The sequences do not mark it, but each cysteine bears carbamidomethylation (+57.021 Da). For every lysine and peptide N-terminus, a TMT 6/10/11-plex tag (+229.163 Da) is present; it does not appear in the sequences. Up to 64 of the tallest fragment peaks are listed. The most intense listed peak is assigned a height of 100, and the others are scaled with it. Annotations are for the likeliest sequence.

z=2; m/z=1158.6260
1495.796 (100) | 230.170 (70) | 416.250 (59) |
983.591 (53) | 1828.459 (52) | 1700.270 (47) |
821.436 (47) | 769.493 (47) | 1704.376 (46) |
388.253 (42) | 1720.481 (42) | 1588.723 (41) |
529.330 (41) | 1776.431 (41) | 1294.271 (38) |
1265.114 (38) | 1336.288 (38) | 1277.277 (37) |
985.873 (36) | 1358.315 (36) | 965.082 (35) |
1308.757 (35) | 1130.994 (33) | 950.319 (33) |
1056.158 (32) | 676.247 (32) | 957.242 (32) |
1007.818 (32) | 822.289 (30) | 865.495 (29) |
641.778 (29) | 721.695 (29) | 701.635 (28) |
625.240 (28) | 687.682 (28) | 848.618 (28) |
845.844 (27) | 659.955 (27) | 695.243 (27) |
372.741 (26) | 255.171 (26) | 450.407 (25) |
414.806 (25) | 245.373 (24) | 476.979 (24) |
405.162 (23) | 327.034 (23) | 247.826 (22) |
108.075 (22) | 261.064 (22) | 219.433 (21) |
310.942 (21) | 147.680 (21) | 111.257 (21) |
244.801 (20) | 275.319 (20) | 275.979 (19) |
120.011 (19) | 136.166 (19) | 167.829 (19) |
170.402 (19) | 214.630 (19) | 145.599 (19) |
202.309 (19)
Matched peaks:
- whole tag, 230.170
- a1, 388.253
- b1, 416.250
- b2, 529.330
- y7, 769.493
- b4, 821.436
- y9, 983.591
- y14, 1495.796
Ranking:
- WLYEPQATDVDTLGPLIR - strong
Elemental formula: C104[13C]4H167N24[15N]O31; Calculated monoisotopic mass: 2315.2364 Da; Precursor mass error: +0.4 ppm; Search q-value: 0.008; Observed mass: 2315.237 Da

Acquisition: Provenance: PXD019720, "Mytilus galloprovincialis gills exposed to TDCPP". The biological source of the sample is Mytilus galloprovincialis. Conditions of this sample: run type: fraction series; material: gills; mixed conditions: control, solvent control (acetone) and TDCPP 10 µg/L at 7 and 28 days; extract: high pH reversed-phase peptide fraction; fraction: fraction 5. The protease here was trypsin. Source instrument: LTQ Orbitrap Elite.